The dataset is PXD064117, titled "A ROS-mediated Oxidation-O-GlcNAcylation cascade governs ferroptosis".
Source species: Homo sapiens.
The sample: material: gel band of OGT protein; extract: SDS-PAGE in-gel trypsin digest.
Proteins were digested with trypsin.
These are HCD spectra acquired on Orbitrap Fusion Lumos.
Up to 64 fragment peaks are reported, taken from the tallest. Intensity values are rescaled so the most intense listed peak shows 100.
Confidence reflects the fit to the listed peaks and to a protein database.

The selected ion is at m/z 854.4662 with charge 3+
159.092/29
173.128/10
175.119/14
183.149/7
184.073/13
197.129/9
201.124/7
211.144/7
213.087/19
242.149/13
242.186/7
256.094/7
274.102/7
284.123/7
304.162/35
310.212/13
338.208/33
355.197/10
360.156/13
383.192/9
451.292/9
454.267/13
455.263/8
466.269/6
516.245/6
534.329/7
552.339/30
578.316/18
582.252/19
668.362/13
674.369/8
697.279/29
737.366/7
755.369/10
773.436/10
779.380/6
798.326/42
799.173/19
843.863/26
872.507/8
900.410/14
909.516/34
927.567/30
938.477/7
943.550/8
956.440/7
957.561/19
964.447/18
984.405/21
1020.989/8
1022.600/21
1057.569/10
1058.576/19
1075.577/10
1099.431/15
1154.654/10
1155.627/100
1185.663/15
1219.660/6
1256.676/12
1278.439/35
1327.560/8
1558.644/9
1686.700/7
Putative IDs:
1) AASVRPVLDIYSASGM(ox)PLASLLWK 60%
2) none of these 40%
Precursor neutral mass: 2560.377 Da
Assigned peaks: imm. W (159.092) | b9^2 (455.263) | b9 (909.516) | y8 (927.567) | b10 (1022.600) | y9-NH3 (1057.569) | y11-CH4SO (1154.654) | b11 (1185.663)